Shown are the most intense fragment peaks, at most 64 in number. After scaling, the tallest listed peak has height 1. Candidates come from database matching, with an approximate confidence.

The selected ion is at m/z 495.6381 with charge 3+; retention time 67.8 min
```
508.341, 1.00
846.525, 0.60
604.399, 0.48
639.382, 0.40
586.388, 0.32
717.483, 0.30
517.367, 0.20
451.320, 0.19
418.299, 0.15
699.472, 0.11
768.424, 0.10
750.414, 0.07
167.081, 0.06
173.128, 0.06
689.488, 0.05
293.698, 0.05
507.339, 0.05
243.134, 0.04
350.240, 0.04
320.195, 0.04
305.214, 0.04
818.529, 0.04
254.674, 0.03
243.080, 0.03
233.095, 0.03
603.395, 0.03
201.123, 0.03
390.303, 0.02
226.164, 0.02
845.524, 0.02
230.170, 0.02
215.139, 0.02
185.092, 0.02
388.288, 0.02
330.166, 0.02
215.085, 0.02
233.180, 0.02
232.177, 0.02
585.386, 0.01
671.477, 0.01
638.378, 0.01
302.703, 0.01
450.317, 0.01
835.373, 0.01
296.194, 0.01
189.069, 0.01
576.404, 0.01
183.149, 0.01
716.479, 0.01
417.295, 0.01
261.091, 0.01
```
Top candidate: [TMTpro]-LVSLEMGK[TMTpro], probability 99%
PTMs: a TMTpro tag on the N-terminus and a TMTpro tag on K8
Monoisotopic mass: 1483.8929 Da
Precursor error: -0.3 ppm
Observed mass: 1483.892 Da
Residues the ladder does not order: none
Labelled peaks: 173.128: SL-CO internal | 189.069: MG internal | 201.123: SL internal | 215.139: LE-CO internal | 226.164: y1^2 | 233.095: EM-CO internal | 243.080: EM-H2O internal | 243.134: LE internal | 254.674: y2^2 | 261.091: EM internal | 305.214: whole tag | 320.195: y3^2 | 330.166: SLE internal | 390.303: a1 | 418.299: b1 | 451.320: y1 | 508.341: y2 | 517.367: b2 | 576.404: a3 | 586.388: b3-H2O | 604.399: b3 | 639.382: y3 | 689.488: a4 | 699.472: b4-H2O | 717.483: b4 | 750.414: y4-H2O | 768.424: y4 | 818.529: a5 | 846.525: b5

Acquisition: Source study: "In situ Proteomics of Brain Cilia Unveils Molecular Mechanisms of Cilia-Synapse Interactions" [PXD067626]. Biological source: Mus musculus. The sample: extract: streptavidin-enriched biotinylated proteins; fraction: fraction 9. Digestion protease: trypsin. Dissociation method: HCD.